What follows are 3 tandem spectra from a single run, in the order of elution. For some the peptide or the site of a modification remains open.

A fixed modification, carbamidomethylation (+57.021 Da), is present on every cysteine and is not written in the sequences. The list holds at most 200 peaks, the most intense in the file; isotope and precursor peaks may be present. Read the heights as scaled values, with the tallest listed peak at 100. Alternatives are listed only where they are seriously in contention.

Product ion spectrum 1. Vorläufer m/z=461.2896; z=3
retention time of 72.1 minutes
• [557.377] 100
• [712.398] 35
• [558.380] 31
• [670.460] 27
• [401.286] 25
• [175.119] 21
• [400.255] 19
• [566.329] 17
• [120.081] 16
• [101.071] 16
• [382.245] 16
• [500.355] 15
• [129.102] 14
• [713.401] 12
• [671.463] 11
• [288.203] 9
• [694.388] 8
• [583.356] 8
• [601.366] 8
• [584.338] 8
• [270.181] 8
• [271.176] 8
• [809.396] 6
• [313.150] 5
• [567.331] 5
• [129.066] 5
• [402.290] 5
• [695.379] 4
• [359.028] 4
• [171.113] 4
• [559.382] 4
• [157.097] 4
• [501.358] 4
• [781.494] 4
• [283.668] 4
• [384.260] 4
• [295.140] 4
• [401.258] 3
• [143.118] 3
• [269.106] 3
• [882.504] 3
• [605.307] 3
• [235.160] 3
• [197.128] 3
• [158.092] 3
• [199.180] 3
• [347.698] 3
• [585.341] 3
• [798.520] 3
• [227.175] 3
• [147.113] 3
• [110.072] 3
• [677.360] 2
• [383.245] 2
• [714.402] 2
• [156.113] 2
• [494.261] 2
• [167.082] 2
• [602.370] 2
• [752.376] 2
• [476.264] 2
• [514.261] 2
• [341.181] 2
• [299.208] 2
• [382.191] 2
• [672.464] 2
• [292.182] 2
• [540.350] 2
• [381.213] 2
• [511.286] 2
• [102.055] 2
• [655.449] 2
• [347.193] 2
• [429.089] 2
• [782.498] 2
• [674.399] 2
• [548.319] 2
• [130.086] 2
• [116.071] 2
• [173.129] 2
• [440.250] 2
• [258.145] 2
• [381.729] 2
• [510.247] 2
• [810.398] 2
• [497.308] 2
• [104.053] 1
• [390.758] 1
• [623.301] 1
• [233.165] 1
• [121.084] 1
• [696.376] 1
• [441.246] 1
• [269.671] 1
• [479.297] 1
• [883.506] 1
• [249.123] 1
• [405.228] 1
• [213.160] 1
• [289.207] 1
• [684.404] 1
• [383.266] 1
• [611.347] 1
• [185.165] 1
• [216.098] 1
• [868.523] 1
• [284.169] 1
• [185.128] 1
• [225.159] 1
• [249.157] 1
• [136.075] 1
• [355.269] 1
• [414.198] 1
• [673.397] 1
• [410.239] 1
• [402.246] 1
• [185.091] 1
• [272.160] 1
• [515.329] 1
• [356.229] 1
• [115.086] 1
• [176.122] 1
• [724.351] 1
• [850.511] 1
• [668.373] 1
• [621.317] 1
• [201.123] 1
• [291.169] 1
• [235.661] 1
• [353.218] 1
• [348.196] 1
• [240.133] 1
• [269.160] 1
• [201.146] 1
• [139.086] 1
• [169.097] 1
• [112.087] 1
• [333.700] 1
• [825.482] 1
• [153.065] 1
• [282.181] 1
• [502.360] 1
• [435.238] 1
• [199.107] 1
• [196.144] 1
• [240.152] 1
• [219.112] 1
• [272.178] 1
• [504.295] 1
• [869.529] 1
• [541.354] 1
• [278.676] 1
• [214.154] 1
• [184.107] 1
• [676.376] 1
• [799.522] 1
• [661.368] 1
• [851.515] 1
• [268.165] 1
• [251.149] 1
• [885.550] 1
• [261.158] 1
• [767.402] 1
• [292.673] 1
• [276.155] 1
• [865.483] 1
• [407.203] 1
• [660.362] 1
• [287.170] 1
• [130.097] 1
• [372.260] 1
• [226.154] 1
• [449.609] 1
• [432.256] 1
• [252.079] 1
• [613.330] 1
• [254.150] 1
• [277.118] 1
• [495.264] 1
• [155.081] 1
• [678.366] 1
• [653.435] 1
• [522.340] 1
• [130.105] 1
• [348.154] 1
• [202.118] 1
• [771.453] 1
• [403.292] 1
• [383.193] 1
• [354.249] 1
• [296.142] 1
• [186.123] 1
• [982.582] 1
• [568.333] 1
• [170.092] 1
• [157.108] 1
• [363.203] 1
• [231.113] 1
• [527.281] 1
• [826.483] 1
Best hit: unknown

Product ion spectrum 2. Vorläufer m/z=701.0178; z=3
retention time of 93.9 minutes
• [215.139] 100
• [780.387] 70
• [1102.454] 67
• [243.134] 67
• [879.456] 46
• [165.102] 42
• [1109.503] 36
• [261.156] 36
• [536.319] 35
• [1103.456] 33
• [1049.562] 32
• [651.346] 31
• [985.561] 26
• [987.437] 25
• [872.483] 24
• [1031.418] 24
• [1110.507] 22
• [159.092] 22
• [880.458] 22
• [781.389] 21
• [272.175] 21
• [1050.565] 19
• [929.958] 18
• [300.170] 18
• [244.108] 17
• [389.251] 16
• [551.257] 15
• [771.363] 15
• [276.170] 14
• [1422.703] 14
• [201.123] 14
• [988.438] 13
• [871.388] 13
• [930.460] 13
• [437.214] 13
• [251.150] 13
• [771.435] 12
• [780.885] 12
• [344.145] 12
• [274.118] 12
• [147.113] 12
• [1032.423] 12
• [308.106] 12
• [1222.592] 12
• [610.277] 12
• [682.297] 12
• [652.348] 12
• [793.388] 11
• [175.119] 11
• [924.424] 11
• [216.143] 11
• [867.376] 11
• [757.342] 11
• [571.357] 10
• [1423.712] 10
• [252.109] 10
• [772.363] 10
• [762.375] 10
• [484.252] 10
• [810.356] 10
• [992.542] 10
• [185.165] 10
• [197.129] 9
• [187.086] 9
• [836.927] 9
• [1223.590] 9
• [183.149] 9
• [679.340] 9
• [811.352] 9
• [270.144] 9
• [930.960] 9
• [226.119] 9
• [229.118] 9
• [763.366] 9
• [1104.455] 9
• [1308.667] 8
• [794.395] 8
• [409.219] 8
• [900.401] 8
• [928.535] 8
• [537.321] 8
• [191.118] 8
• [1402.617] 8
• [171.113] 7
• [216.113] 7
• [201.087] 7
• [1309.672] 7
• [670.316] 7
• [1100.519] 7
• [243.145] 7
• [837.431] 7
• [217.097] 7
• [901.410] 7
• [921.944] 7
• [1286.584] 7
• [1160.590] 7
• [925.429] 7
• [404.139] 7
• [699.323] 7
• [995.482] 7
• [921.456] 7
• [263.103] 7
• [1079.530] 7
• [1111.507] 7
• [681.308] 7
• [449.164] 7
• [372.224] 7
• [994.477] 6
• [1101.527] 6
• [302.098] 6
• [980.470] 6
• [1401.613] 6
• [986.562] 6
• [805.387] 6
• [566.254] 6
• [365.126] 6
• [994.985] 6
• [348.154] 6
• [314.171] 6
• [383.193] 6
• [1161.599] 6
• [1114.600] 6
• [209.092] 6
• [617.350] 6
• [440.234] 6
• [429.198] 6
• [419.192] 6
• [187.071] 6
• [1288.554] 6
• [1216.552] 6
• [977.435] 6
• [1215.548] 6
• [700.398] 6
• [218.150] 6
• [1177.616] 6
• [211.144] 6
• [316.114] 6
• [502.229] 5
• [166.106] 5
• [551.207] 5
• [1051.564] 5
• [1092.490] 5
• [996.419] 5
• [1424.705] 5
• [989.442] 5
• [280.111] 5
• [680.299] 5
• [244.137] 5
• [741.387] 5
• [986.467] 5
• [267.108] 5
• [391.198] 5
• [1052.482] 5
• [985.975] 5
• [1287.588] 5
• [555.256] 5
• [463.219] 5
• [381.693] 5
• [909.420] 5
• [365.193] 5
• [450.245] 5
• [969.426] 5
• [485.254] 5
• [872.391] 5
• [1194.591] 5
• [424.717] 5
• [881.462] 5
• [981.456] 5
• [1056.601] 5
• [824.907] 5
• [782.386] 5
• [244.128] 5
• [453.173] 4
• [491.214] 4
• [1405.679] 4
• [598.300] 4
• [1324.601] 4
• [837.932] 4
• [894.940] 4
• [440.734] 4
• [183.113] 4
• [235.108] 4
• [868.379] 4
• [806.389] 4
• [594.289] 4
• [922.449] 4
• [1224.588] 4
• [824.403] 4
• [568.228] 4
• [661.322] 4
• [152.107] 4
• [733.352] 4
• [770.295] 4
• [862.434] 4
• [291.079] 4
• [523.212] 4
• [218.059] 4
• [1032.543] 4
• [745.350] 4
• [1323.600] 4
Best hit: not identified

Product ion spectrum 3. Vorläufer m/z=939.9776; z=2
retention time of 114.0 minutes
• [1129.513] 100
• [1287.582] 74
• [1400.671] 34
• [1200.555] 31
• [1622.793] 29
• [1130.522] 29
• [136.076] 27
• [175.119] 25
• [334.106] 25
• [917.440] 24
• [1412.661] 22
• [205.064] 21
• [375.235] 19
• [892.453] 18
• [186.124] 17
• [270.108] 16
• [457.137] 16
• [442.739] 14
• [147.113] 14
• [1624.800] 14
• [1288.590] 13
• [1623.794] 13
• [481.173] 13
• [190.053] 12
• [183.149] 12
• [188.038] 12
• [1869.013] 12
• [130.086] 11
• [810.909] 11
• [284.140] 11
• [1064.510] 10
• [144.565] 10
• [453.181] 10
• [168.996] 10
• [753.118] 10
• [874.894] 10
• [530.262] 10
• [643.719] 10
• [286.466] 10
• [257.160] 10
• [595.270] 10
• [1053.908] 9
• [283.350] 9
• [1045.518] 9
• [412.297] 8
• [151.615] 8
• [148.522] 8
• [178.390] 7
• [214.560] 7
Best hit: unassigned

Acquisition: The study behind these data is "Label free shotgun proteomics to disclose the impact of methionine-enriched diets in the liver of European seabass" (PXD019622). The biological material was derived from Dicentrarchus labrax. The sample: material: liver; time: 85 days of feeding. Digestion protease: trypsin. Instrument | Q Exactive.